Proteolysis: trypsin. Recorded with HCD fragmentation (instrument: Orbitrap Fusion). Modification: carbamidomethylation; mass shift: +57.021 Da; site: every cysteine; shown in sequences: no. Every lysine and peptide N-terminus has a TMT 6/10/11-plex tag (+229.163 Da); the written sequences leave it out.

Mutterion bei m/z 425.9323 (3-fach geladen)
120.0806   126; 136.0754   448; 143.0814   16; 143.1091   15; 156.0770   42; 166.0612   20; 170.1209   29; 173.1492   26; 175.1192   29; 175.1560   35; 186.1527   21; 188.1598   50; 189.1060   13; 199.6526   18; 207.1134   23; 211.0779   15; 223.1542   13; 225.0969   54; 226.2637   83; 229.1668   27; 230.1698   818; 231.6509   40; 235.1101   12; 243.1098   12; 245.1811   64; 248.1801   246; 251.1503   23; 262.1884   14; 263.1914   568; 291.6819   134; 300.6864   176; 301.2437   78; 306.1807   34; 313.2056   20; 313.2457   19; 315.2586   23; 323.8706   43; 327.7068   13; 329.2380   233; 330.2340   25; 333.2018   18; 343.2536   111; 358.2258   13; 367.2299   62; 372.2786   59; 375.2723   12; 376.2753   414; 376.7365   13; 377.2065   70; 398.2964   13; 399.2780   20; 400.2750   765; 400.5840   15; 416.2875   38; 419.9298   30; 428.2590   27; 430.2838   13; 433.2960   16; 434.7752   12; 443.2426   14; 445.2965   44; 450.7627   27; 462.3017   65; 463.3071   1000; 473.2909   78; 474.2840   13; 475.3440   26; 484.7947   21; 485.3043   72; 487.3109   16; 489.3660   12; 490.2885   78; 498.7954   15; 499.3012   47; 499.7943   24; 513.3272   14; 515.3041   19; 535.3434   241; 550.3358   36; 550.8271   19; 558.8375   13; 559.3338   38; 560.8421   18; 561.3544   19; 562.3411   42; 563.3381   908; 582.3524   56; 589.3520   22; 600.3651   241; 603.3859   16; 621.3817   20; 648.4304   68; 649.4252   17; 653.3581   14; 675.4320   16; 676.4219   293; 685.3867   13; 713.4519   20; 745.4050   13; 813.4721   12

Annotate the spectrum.
* 463.3071 = y2
* 563.3381 = b3
* 230.1698 = tag ion
* 400.2750 = b2
* 136.0754 = imm Y
* 376.2753 = y1
* 676.4219 = b4
* 535.3434 = a3
* 600.3651 = y3
* 329.2380 = b1
* 300.6864 = y3²⁺
* 291.6819 = y3-H2O²⁺
* 301.2437 = a1
* 648.4304 = a4
* 372.2786 = a2
* 582.3524 = y3-H2O
* 225.0969 = internal HS
* 445.2965 = y2-H2O
* 419.9298 = precursor-H2O³⁺
* 450.7627 = b6²⁺
* 251.1503 = internal LH
* 713.4519 = y4
* 223.1542 = y2-H2O²⁺

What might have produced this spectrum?
VAYLHSK, 0.99

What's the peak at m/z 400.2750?
m/z: 400.2750 | Ion: b2 | Description: the first 2 residues (VA), charge 1+

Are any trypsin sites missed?
No, none.

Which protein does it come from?
Transcription termination factor 3, mitochondrial (MTERF3, Q96E29), residues 227 to 233.